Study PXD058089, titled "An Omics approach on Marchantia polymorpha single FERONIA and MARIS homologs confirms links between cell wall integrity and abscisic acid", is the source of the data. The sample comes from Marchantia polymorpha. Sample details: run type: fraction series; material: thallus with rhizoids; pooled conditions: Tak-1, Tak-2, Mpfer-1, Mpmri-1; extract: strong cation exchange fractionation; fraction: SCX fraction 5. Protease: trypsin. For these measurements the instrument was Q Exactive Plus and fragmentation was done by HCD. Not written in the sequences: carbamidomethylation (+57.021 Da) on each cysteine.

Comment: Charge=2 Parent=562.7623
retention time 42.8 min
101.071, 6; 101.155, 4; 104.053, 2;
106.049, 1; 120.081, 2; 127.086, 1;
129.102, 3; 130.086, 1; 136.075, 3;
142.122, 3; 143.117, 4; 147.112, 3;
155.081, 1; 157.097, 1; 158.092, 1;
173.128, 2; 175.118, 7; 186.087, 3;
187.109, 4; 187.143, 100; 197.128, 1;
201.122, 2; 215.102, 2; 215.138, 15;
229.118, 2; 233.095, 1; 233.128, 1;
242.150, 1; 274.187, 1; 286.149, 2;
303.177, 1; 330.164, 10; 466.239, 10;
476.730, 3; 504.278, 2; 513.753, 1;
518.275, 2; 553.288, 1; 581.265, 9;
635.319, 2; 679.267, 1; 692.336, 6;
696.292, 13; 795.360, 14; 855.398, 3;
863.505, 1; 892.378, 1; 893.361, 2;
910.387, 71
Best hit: TIDVDDYQR
Confidence: 0.99
Runners-up: none in contention
Chemical formula: C47H73N13O19; Intensity explained: 83%; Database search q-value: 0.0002; Source protein: Uncharacterized protein (AXG93_903s1110, A0A176VZB9); Residues: 1367-1375; Measured neutral mass: 1123.510 Da
Assigned peaks:
101.071  imm Q
136.075  imm Y
158.092  y1-NH3
175.118  y1
187.109  int DV-CO
187.143  a2
197.128  b2-H2O
201.122  int ID-CO
215.102  int DV
215.138  b2
229.118  int ID
286.149  y2-NH3
303.177  y2
330.164  b3
466.239  y3
581.265  y4
679.267  y5-NH3
696.292  y5
795.360  y6
892.378  y7-H2O
893.361  y7-NH3
910.387  y7
Probable co-eluting peptide: GGGPYGMEVTR/2 at m/z 562.26, with y4 504.278, y5 635.319, y6 692.336, y7 855.398